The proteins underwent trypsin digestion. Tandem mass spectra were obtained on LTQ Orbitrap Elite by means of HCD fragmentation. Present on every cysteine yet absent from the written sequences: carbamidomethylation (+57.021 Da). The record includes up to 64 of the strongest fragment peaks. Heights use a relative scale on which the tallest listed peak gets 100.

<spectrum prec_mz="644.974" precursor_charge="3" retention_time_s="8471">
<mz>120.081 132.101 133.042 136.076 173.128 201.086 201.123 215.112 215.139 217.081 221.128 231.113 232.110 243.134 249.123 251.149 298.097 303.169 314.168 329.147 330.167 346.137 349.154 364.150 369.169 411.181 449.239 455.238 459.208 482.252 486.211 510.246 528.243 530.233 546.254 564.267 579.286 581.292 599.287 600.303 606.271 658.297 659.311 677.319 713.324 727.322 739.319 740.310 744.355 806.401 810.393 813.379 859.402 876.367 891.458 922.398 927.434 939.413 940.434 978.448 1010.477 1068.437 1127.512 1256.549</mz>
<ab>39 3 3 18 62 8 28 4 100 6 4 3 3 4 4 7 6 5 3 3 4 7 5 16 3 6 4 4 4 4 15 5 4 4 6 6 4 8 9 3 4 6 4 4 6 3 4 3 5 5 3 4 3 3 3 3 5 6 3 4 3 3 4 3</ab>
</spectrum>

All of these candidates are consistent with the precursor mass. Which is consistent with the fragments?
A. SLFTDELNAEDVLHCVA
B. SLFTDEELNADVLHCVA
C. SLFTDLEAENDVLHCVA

Option C: SLFTDLEAENDVLHCVA. Count of matched b and y ions: 9 for A, 7 for B and 11 for C.

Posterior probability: 0.99
Peaks accounted for: Imm-F (120.08); Imm-C(cam) (133.04); a2 (173.13); b2 (201.12); LEA internal (314.17); NDV internal (329.15); TDL internal (330.17); FTD-H2O internal (346.14); y3 (349.15); FTD internal (364.15); LHC internal (411.18); b4 (449.24); TDLE internal (459.21); y4 (486.21); VLHC internal (510.25); b5-H2O (546.25); b5 (564.27); y5 (599.29); b7 (806.40); y7 (813.38); y8 (927.43); y10 (1127.51); y11 (1256.55)